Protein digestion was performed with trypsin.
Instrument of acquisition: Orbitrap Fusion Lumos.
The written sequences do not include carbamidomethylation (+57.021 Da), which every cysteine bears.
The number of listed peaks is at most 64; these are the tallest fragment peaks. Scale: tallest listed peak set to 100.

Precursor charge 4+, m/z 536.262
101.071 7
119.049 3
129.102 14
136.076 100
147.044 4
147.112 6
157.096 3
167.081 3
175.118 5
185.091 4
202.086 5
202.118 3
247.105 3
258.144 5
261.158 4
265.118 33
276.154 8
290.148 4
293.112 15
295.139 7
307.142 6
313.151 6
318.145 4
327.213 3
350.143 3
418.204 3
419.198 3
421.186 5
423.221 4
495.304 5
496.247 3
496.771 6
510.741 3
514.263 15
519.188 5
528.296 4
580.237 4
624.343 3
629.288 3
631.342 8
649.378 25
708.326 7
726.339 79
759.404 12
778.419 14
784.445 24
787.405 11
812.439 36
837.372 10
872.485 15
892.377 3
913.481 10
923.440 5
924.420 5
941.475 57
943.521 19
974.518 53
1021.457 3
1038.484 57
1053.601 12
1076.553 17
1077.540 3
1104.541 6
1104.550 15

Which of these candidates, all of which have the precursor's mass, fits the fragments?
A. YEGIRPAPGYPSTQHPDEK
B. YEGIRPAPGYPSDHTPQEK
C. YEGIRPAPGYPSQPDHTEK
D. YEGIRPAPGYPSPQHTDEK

C fits best. b and y ions matched to peaks: 8 for A, 7 for B, 10 for C and 8 for D.

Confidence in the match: 99%
Peak identities:
mz,ion
136.076,imm. Y
726.339,y6
941.475,b9
1038.484,y9
265.118,a2
1076.553,a10
293.112,b2
514.263,y4
1104.550,b10
129.102,y1-18
787.405,b7
837.372,y7-17
913.481,a9
276.154,y2
708.326,y6-18
295.139,int PSQ-18
101.071,imm. Q
147.112,y1
313.151,int PSQ
258.144,y2-18
185.091,int PS
318.145,int PGY
580.237,int PDHTE
157.096,int PS-28
1021.457,y9-17
510.741,y9-18^2
327.213,int GIR
350.143,int PDH
167.081,int PS-18
629.288,y5
496.247,y4-18